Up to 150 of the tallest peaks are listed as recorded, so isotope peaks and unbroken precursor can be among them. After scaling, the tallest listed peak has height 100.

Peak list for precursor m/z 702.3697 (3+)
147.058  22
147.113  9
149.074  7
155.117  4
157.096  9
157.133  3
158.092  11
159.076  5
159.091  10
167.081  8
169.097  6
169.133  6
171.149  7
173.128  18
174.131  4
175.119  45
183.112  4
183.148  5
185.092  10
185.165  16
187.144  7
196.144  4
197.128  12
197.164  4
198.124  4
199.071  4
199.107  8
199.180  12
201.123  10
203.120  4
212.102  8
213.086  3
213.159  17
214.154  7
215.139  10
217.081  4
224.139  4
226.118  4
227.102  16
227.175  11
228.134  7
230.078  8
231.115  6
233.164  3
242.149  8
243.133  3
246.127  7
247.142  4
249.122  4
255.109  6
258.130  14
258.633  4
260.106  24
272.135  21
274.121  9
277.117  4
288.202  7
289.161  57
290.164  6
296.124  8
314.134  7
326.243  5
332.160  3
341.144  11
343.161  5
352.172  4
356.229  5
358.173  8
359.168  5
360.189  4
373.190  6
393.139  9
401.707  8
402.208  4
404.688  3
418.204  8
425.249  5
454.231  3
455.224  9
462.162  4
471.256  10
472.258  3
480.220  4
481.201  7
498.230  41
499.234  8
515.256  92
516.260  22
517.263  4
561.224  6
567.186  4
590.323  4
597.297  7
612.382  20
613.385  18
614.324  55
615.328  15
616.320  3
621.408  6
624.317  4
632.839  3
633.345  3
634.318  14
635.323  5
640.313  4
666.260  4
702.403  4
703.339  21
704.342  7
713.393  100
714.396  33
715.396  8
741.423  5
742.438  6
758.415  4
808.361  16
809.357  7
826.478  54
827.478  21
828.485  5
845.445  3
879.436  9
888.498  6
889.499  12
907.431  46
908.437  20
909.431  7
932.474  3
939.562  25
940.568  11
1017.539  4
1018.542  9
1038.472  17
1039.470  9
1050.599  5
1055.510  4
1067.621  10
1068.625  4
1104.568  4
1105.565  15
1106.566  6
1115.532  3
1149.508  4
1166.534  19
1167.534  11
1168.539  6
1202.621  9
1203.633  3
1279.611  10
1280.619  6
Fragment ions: 175.12 -> y1 +R; 289.16 -> y2 +N; 418.20 -> y3 +E; 515.26 -> y4 +P; 258.13 -> y4^2; 614.32 -> y5 +V; 713.39 -> y6 +V; 826.48 -> y7 +I; 939.56 -> y8 +L; 1067.62 -> y9 +Q; 356.23 -> b3 +KIN; 471.26 -> b4 +D; 634.32 -> b5 +Y; 808.36 -> b6 +C[Propionamide]; 404.69 -> b6^2; 907.43 -> b7 +V; 1038.47 -> b8 +M; 1166.53 -> b9 +Q; 1279.61 -> b10 +L; 640.31 -> b10^2; 158.09 -> y1-NH3; 272.14 -> y2-NH3; 498.23 -> y4-NH3; 597.30 -> y5-NH3; 1050.60 -> y9-NH3; 454.23 -> b4-NH3; 1149.51 -> b9-NH3; 879.44 -> a7; 169.13 -> internal VP-CO; 185.17 -> internal IV-CO; 197.13 -> internal VP; 199.11 -> internal PE-CO; 199.18 -> internal LI-CO; 203.12 -> internal VM-CO; 213.16 -> internal IV; 214.15 -> internal QL-CO; 227.10 -> internal PE; 227.18 -> internal LI; 228.13 -> internal IN; 230.08 -> internal ND; 231.12 -> internal VM; 242.15 -> internal QL; 246.13 -> internal C[Propionamide]V-CO; 260.11 -> internal MQ; 274.12 -> internal C[Propionamide]V; 326.24 -> internal LIV; 341.14 -> internal PEN; 343.16 -> internal IND; 373.19 -> internal MQL; 393.14 -> internal NDY; 472.26 -> internal VMQL; 567.19 -> internal NDYC[Propionamide]; 258.63 -> y4^2 13C; 290.16 -> y2 13C; 499.23 -> y4-NH3 13C; 516.26 -> y4 13C; 517.26 -> y4 13C2; 615.33 -> y5 13C; 635.32 -> b5 13C; 714.40 -> y6 13C; 715.40 -> y6 13C2; 827.48 -> y7 13C; 828.49 -> y7 13C2; 908.44 -> b7 13C; 940.57 -> y8 13C; 1039.47 -> b8 13C; 1068.63 -> y9 13C; 1167.53 -> b9 13C; 1168.54 -> b9 13C2; 1280.62 -> b10 13C
Sequence: KINDYC[Propionamide]VMQLIVVPENR
Reliability: 45%
Other possibilities: KLNDYC[Propionamide]VMQLIVVPENR 45%
Leucine and isoleucine cannot be told apart here.
Measured neutral mass: 2104.087 Da

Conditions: Protease for the digest: trypsin. The method of fragmentation was HCD.